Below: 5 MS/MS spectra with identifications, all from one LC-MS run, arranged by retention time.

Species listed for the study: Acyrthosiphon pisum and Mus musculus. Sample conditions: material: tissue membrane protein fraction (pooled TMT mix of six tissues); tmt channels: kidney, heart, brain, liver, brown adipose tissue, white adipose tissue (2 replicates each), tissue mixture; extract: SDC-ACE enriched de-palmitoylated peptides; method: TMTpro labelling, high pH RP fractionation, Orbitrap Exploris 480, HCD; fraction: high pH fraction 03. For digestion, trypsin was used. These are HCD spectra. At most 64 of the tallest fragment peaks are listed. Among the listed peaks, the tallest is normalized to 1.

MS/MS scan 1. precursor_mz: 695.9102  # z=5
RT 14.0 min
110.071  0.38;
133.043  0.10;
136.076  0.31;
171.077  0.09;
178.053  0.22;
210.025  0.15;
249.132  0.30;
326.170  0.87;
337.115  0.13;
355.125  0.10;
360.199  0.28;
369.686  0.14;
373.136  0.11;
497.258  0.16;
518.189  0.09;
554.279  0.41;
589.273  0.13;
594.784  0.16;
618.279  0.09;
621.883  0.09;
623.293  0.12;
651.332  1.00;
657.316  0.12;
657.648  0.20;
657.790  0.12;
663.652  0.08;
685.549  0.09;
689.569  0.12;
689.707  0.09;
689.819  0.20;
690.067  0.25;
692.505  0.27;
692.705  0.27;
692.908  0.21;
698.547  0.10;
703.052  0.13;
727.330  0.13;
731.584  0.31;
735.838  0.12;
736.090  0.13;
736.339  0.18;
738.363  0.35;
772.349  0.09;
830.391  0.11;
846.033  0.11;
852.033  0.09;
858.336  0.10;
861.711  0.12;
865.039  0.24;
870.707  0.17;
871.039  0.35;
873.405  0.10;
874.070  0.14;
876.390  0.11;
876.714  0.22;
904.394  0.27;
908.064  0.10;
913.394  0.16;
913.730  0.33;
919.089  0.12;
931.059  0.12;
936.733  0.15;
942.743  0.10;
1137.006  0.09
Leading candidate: [Gln->pyro-Glu]-QSSSYGQHESASRHSSGRGQHSSGSGQSPGHGQR (prob. 90%)
Chemical formula: C136H207N55O54
Intensity explained: 57%
Taxon: Homo sapiens
Residues whose order the peaks leave open: Q1-S4, Y5-Q7, S10-Q20, H21-G26, G32-R34
Fragment ions:
  360.199 y_3
  497.258 y_4
  249.132 y_4^2+
  554.279 y_5
  651.332 y_6
  326.170 y_6^2+
  738.363 y_7
  369.686 y_7^2+
  689.819 y_14^2+
  830.391 y_25^3+
  873.405 y_26^3+
  919.089 y_27^3+
  373.136 b_4
  858.336 b_8
  870.707 b_26^3+
  913.394 b_27^3+
  355.125 b_4-H2O
  518.189 b_5-H2O
  171.077 a_2
  692.505 prec-NH3^5+
  110.071 Imm-H
  136.076 Imm-Y
  692.705 prec-NH3^5+ M+1
  692.908 prec-NH3^5+ M+2
  871.039 b_26^3+ M+1
  913.730 b_27^3+ M+1

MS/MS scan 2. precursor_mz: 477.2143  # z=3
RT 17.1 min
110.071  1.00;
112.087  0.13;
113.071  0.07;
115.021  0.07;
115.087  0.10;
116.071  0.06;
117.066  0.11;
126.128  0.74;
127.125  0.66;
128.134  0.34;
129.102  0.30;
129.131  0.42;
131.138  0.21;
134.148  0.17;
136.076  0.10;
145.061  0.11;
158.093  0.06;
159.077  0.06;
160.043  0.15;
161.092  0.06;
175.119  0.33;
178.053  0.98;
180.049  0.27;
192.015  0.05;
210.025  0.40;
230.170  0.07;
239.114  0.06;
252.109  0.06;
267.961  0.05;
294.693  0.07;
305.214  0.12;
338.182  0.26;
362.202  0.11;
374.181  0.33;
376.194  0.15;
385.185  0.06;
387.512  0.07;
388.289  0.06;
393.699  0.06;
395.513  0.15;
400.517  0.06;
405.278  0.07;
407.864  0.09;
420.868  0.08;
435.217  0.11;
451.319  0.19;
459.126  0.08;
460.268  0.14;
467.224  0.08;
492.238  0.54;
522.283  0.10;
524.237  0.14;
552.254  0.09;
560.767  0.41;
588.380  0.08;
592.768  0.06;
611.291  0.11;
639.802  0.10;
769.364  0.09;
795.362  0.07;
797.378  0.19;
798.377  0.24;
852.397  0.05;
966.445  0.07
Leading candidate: SGTHNM[Oxidation]YREYR (prob. 99%)
Chemical formula: C59H88N20O20S
Intensity explained: 31%
Residues whose order the peaks leave open: S1-G2, N5-M6, Y7-R8
Fragment ions:
  175.119 y_1
  338.182 y_2
  467.224 y_3
  393.699 y_5^2+
  524.237 y_7^2+
  592.768 y_8^2+
  395.513 y_8^3+
  145.061 b_2
  158.093 y_1-NH3
  769.364 y_5-NH3
  385.185 y_5-NH3^2+
  492.238 y_7-CH4SO^2+
  560.767 y_8-CH4SO^2+
  117.066 a_2
  110.071 Imm-H
  112.087 Imm-R-NH3
  136.076 Imm-Y

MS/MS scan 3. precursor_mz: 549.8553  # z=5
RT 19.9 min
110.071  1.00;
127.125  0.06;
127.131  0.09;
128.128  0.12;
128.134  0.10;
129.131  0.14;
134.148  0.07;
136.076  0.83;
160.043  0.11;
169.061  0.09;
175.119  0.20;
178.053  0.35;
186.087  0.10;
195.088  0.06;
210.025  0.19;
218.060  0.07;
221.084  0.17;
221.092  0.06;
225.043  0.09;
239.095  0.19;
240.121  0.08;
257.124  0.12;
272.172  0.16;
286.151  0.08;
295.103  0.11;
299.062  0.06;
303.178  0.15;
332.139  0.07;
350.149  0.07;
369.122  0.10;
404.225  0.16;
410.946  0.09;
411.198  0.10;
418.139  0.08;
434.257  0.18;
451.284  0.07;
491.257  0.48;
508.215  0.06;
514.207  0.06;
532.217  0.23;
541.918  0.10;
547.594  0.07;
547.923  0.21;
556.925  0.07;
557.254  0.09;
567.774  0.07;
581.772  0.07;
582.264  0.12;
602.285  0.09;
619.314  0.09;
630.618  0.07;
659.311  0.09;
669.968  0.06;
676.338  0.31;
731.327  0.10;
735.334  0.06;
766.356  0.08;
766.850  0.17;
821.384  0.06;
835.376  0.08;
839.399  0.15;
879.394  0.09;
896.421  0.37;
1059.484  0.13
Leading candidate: QGTTHGQTGDTTRHAHYGYGQSTQR (prob. 90%)
Chemical formula: C112H169N41O41
Intensity explained: 56%
Taxon: Homo sapiens
Residues whose order the peaks leave open: Q1-G2, T3-G6, Q7-H16
Fragment ions:
  175.119 y_1
  303.178 y_2
  404.225 y_3
  491.257 y_4
  619.314 y_5
  676.338 y_6
  839.399 y_7
  896.421 y_8
  1059.484 y_9
  186.087 b_2
  582.264 b_6
  286.151 y_2-NH3
  602.285 y_5-NH3
  659.311 y_6-NH3
  821.384 y_7-H2O
  411.198 y_7-H2O^2+
  879.394 y_8-NH3
  169.061 b_2-NH3
  508.215 b_5-NH3
  731.327 b_14-NH3^2+
  766.356 b_15-H2O^2+
  766.850 b_15-NH3^2+
  835.376 b_16-NH3^2+
  195.088 internal HG
  221.092 internal YG
  110.071 Imm-H
  136.076 Imm-Y

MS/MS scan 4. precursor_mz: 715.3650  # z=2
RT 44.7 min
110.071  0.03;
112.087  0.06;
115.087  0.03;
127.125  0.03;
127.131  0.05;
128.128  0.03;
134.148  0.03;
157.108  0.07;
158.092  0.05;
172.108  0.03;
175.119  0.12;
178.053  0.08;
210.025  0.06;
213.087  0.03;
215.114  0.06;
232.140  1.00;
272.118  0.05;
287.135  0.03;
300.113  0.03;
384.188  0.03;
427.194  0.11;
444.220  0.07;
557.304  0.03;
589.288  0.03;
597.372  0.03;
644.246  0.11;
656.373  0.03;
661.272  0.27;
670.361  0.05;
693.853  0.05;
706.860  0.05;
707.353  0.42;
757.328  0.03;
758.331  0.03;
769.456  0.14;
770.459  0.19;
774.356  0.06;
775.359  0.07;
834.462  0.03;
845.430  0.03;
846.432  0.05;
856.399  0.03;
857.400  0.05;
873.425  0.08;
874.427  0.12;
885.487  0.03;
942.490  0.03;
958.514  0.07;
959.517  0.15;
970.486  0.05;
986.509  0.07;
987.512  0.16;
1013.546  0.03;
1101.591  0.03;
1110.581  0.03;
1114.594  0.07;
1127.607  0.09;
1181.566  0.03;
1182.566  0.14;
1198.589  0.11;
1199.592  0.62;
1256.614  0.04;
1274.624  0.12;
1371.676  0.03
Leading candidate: RC[Carbamidomethyl]TQDIVLPDGR (prob. 99%)
Chemical formula: C58H100N20O20S
Intensity explained: 45%
Taxon: Mus musculus
Residues whose order the peaks leave open: R1-D5, P9-D10
Fragment ions:
  175.119 y_1
  232.140 y_2
  444.220 y_4
  557.304 y_5
  656.373 y_6
  769.456 y_7
  661.272 b_5
  774.356 b_6
  873.425 b_7
  986.509 b_8
  1198.589 b_10
  157.108 y_1-H2O
  158.092 y_1-NH3
  215.114 y_2-NH3
  427.194 y_4-NH3
  300.113 b_2-NH3
  644.246 b_5-NH3
  757.328 b_6-NH3
  856.399 b_7-NH3
  1181.566 b_10-NH3
  845.430 a_7
  958.514 a_8
  213.087 internal PD
  112.087 Imm-R-NH3

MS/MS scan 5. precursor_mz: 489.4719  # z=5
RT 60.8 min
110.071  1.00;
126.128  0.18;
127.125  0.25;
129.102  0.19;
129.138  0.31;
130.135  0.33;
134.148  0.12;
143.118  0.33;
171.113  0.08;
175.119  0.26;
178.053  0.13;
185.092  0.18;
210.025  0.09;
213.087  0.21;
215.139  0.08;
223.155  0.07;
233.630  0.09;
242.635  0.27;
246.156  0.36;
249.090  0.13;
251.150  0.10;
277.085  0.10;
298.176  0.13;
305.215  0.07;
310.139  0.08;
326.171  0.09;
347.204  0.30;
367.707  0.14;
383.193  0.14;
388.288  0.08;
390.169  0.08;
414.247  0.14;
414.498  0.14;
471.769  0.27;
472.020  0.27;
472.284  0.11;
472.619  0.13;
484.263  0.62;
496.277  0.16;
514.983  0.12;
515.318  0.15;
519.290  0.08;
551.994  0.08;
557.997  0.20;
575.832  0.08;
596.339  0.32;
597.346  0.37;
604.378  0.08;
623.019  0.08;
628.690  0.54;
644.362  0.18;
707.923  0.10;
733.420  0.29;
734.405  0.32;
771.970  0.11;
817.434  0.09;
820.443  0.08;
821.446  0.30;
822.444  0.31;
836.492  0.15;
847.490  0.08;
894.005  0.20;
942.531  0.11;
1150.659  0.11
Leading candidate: M[Oxidation]EIGLPDEKGRLQILHIHTAR (prob. 99%)
Chemical formula: C106H179N33O31S
Intensity explained: 61%
Taxon: Mus musculus
Residues whose order the peaks leave open: M1-E2, G4-L5, G10-I14
Fragment ions:
  175.119 y_1
  246.156 y_2
  347.204 y_3
  484.263 y_4
  242.635 y_4^2+
  597.346 y_5
  734.405 y_6
  367.707 y_6^2+
  847.490 y_7
  707.923 y_12^2+
  472.284 y_12^3+
  771.970 y_13^2+
  514.983 y_13^3+
  836.492 y_14^2+
  557.997 y_14^3+
  894.005 y_15^2+
  596.339 y_15^3+
  942.531 y_16^2+
  628.690 y_16^3+
  277.085 b_2
  390.169 b_3
  233.630 y_4-H2O^2+
  213.087 b_2-CH4SO
  326.171 b_3-CH4SO
  383.193 b_4-CH4SO
  496.277 b_5-CH4SO
  249.090 a_2
  143.118 internal IG-CO
  171.113 internal IG
  223.155 internal LH-CO
  251.150 internal LH
  110.071 Imm-H
  472.619 y_12^3+ M+1
  515.318 y_13^3+ M+1